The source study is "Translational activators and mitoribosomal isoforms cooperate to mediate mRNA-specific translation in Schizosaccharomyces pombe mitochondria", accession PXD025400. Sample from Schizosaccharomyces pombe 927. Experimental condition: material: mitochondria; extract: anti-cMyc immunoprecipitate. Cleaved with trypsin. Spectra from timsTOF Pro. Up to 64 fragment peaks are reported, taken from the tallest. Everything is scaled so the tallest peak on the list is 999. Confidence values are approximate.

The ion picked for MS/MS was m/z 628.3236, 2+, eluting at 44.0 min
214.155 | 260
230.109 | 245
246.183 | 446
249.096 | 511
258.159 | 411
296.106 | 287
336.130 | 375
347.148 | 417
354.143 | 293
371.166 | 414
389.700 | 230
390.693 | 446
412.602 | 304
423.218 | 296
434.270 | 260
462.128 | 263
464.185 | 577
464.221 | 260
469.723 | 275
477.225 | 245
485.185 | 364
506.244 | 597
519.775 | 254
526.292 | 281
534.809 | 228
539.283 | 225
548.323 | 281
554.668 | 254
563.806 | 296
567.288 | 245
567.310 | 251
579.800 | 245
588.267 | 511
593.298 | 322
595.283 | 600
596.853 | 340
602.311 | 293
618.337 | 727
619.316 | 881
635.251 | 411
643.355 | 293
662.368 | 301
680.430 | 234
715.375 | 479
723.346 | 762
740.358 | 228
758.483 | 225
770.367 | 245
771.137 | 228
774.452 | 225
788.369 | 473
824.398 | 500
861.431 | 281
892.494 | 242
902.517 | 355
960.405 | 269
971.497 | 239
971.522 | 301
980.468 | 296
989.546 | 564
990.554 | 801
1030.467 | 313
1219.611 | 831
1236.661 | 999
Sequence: EHSQLQTWVK - confident, 99%
Elemental formula: C56H86N16O17; Calculated mass: 1254.6357 Da; Explained intensity: 30%; Backbone bonds with an ion: 8 of 9; From protein: Aspartate--tRNA ligase, mitochondrial (msd1, O94242); Residues: 366-375; Neutral mass: 1254.633 Da
Ions assigned: 246.183 [y2], 249.096 [b2-H2O], 336.130 [b3-H2O], 354.143 [b3], 464.185 [b4-H2O], 563.806 [y9++], 567.288 [a5], 595.283 [b5], 619.316 [precursor-H2O++], 643.355 [y5-H2O], 723.346 [b6], 774.452 [y6], 824.398 [b7], 902.517 [y7], 971.522 [y8-H2O], 989.546 [y8]